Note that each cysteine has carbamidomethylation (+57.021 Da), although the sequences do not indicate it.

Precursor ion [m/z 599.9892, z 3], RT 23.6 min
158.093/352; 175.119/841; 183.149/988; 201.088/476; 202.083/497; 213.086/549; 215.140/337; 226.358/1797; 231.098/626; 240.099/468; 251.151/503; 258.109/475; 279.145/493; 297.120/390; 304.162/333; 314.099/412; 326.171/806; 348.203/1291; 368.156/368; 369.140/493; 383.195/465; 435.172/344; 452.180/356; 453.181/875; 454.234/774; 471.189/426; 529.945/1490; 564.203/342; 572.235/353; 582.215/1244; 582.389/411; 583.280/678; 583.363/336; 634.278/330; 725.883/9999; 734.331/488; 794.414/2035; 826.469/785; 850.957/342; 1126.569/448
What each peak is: [(175.119, "y1 +R"), (1126.569, "y10"), (725.883, "y13^2+ +PAR"), (794.414, "y14^2+ +H"), (529.945, "y14^3+"), (850.957, "y15^2+ +L"), (348.203, "b3 +PLH"), (826.469, "b8"), (158.093, "y1-NH3"), (183.149, "a2"), (201.088, "AE internal"), (251.151, "LH internal")]
Peptide: PLHPARPGCVAELQPR - 90%
Calculated mass: 1796.9468 Da | Explained intensity: 56% | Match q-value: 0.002 | Taxon: Homo sapiens | Observed mass: 1796.946 Da | Order taken from the database: P4-R6, P7-G8, C9-P15

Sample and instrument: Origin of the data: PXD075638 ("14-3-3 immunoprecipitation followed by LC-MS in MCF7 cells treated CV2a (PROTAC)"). The sample analysed here came from Homo sapiens. The study tests whether a molecular glue-based PROTAC (CV2a), linking a 14-3-3/ERα stabilizer to a VHL ligand, stabilizes the 14-3-3/ERα complex in cells. MCF7 cells were treated with vehicle (DMSO) or 10 µM CV2a for 6 or 24 h, and endogenous 14-3-3 was immunoprecipitated and its interactors were profiled by label-free LC-MS/MS. Pan-14-3-3 antibody immunoprecipitation from 1 mg lysate on protein A/G magnetic beads, on-bead trypsin digestion, C18 desalting; nanoLC C18 50 cm, 68 min gradient, Orbitrap Exploris 480, DDA HCD positive mode. Sample conditions: strain: MCF7; material: cells; extract: pan-14-3-3 immunoprecipitation. Peptides were generated by digestion with trypsin. Acquired on Orbitrap Exploris 480 with HCD.